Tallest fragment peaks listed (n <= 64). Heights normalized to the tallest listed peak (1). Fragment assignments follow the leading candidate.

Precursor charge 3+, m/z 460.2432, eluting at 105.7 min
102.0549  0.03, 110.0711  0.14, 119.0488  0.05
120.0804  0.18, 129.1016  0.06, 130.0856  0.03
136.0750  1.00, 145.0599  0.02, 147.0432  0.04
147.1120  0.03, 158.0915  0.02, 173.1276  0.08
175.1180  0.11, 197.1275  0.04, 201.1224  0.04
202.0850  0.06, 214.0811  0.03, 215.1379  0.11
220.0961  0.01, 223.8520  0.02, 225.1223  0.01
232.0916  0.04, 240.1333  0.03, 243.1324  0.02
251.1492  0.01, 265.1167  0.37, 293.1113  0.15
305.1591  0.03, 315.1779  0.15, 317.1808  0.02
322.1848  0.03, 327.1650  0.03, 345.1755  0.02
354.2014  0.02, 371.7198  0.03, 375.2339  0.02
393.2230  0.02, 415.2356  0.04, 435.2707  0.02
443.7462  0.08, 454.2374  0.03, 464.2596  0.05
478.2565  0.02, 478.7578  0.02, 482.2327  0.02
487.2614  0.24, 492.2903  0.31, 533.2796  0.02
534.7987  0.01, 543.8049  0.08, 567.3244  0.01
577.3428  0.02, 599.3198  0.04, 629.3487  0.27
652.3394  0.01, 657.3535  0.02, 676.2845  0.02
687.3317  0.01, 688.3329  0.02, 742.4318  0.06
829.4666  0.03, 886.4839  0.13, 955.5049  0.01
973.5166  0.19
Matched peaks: 102.05 = imm E; 110.07 = imm H; 120.08 = imm F; 136.08 = imm Y; 145.06 = internal SG; 158.09 = y1-17; 173.13 = internal LS-28; 175.12 = y1; 201.12 = internal LS; 214.08 = internal SGS-18; 215.14 = internal EL-28; 225.12 = internal EL-18; 232.09 = internal SGS; 243.13 = internal EL; 251.15 = internal LH; 265.12 = a2; 293.11 = b2; 305.16 = y2-17; 315.18 = y5^2+; 322.18 = y2; 345.18 = internal LSGS; 371.72 = y6^2+; 415.24 = y7^2+; 435.27 = y3; 443.75 = y8^2+; 454.24 = prec-18^3+; 478.26 = y9-18^2+; 478.76 = y9-18^2+ isotope; 487.26 = y9^2+; 492.29 = y4; 534.80 = y10-18^2+; 543.80 = y10^2+; 599.32 = y11-18^2+; 629.35 = y5; 742.43 = y6; 829.47 = y7; 886.48 = y8; 955.50 = y9-18; 973.52 = y9
Likeliest peptide: YELSGSLHGLFR (firm)
Mods: none | Molecular formula: C63H95N17O18 | Calculated monoisotopic mass: 1377.7041 Da | Precursor error: +2.7 ppm | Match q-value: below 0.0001 | Neutral mass: 1377.708 Da

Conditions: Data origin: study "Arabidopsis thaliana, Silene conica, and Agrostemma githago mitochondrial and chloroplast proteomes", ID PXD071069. Conditions of this sample: organism: Arabidopsis thaliana; strain: Col-0; material: purified chloroplasts from rosette leaves; time: about 9 weeks after sowing; medium: potting mix, short day (10 h light); extract: PreOmics iST lysis, S-trap tryptic digest. The protein sample was treated with trypsin for digestion. Fragmentation: HCD; instrument: Q Exactive HF.